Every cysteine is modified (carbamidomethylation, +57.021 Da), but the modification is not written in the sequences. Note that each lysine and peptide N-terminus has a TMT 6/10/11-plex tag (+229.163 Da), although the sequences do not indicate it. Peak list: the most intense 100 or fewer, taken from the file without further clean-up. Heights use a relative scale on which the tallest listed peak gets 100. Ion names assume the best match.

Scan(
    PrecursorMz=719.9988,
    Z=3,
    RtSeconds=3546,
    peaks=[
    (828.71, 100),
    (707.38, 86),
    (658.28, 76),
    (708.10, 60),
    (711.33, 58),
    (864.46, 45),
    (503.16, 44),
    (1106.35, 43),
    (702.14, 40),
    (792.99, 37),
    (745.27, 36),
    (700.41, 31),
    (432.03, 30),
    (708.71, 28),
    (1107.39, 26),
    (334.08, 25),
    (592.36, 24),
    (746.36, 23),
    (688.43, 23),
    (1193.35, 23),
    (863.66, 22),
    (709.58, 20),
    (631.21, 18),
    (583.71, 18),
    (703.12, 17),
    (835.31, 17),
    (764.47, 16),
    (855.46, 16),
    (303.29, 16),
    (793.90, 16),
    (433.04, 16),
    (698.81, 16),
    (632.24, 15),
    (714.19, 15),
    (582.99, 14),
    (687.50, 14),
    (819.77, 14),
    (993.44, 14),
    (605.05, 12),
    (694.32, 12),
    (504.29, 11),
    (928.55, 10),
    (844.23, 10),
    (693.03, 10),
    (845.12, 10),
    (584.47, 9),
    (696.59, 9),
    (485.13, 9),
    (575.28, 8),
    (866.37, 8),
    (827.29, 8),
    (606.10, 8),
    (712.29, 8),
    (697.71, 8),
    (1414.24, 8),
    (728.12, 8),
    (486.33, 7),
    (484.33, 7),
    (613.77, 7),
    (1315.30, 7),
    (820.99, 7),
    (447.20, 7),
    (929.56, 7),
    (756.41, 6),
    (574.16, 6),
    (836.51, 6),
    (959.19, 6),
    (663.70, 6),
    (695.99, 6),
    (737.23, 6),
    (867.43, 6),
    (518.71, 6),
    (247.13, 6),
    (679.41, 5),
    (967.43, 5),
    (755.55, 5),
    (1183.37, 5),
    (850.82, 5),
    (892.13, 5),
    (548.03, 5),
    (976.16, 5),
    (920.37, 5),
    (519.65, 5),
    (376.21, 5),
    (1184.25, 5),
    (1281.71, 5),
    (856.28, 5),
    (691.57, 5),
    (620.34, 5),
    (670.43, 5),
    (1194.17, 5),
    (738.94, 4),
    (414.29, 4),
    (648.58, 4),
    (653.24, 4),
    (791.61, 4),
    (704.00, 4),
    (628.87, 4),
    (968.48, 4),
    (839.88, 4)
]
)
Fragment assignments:
303.29  y2
432.03  y3
485.13  y4-H2O
503.16  y4
504.29  y4 iso1
574.16  y5
592.36  b9++
631.21  y6
658.28  b10++
707.38  b11++
711.33  y13++
714.19  precursor-H2O+++
737.23  b5
745.27  y7
764.47  b12++
792.99  b13++
827.29  y15++ or y8-NH3
828.71  b14++
844.23  y8
863.66  b15++
866.37  b6
867.43  b6 iso1
928.55  b16++
967.43  b7
968.48  b7 iso1
1183.37  b9
1184.25  b9 iso1
Putative peptide: M(ox)AGTMETSEMVNGAAEQR, probability 60% or MAGTM(ox)ETSEMVNGAAEQR, probability 40%
Species: Mus musculus | Precursor neutral mass: 2156.975 Da

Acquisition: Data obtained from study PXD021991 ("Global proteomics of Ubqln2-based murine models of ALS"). The study covers Homo sapiens and Mus musculus. Recorded for this sample: material: hippocampus; tmt channels: Ubqln2 knockout and wild type littermates mixed; method: TMT10-plex SPS-MS3, Orbitrap Fusion; fraction: 6. The digest was prepared with trypsin. Ions fragmented via CID. Fragments were measured at unit resolution, so match them within 0.5 m/z.